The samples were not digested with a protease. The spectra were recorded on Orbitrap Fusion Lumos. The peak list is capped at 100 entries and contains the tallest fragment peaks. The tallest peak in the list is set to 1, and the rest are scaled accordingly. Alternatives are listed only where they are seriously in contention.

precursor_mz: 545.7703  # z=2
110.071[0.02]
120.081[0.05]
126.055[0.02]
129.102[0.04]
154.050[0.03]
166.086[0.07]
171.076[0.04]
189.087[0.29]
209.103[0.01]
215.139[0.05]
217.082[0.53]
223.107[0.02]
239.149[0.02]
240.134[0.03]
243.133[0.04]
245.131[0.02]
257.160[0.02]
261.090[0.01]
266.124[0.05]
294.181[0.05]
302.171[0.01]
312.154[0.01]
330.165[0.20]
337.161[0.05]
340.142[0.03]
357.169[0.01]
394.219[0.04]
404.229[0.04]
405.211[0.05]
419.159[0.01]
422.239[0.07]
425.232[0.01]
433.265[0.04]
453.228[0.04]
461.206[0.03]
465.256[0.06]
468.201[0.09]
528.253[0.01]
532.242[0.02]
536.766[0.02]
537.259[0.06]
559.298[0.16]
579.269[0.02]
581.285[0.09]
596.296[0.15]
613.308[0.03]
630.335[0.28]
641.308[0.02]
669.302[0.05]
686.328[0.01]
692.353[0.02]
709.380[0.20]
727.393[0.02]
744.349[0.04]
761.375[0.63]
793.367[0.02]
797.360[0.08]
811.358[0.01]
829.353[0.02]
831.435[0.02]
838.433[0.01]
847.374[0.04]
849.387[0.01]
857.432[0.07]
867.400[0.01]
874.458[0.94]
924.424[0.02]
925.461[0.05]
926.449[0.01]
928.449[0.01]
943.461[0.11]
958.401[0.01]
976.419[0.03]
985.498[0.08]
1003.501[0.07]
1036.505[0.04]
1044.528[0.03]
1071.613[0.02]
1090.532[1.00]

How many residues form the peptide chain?
Number of residues: 9.

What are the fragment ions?
166.09: y1 +F; 294.18: y2 +K; 422.24: y3 +Q; 559.30: y4 +H; 630.34: y5 +A; 761.38: y6 +M; 874.46: y7 +I; 1003.50: y8 +E; 217.08: b2 +SE; 330.17: b3 +I; 461.21: b4 +M; 532.24: b5 +A; 669.30: b6 +H; 797.36: b7 +Q; 925.46: b8 +K; 404.23: y3-H2O; 405.21: y3-NH3; 613.31: y5-NH3; 744.35: y6-NH3; 857.43: y7-NH3; 985.50: y8-H2O; 312.15: b3-H2O; 189.09: a2; 302.17: a3; 641.31: a6; 536.77: precursor-H2O^2; 537.26: precursor-NH3^2; 1090.53: precursor; 209.10: internal AH; 215.14: internal EI-CO; 243.13: internal EI; 245.13: internal IM; 257.16: internal QK; 266.12: internal HQ; 337.16: internal AHQ; 340.14: internal MAH; 394.22: internal HQK; 453.23: internal IMAH; 465.26: internal AHQK; 468.20: internal MAHQ; 110.07: imm(H); 120.08: imm(F)

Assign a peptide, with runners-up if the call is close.
SEIMAHQKF (almost certain, 99%)